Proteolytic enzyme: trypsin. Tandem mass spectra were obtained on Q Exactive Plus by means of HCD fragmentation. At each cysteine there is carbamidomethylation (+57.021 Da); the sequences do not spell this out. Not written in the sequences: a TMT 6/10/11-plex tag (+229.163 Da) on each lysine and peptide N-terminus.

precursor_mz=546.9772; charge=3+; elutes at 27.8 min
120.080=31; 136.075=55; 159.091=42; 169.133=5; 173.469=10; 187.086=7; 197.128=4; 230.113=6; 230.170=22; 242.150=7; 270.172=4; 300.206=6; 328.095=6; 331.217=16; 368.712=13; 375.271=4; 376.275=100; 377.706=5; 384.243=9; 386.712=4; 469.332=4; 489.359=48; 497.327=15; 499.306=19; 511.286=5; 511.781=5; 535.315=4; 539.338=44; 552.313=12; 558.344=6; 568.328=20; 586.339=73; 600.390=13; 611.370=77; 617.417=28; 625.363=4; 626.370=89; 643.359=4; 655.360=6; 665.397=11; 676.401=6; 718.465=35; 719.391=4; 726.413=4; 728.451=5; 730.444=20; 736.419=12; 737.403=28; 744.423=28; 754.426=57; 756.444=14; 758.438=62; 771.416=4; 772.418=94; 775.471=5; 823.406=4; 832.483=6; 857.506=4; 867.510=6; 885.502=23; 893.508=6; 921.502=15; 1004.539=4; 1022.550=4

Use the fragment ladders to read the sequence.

Taking the precursor at m/z 546.9772 with its charge of 3+, we get a neutral mass of 1637.910 Da.

y ions in order from the C-terminus, measured from water plus a proton (19.018):
y1 376.275: +357.257 = K(+229.16)
y2 539.338: +163.063 = Y
y3 626.370: +87.032 = S
y4 754.426: +128.056 = Q
y5 867.510: +113.084 = L/I
Difference between MH+ and the last y ion: 771.41 = residues not identified by this step

b-ion series, N-terminus onward, starting at 1.007 (a proton):
b1 331.217: +330.210 = T with the terminal +229.16
b3 499.306: +168.089 = possibly A + P (order not shown)
b4 586.339: +87.033 = S
b5 772.418: +186.079 = W
b6 885.502: +113.084 = L/I

So far the sequence reads T{168.089}SWLQSYK, with masses in place of the unread parts. Each L may be isoleucine.

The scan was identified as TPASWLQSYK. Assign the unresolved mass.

PA accounts for the 168.089 gap (calc. 168.090).
Its calculated mass is 1637.918 Da, and the precursor gives 1637.910.

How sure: 0.99
Fragment assignments:
Y immonium: 136.075
W immonium: 159.091
whole tag: 230.170
internal LQ: 242.150
y2^2: 270.172
b1: 331.217
y4-H2O^2: 368.712
y1: 376.275
b3: 499.306
y2: 539.338
a4: 558.344
b4-H2O: 568.328
b4: 586.339
y3: 626.370
y4-H2O: 736.419
y4-NH3: 737.403
a5: 744.423
y4: 754.426
b5: 772.418
a6: 857.506
y5: 867.510
b6: 885.502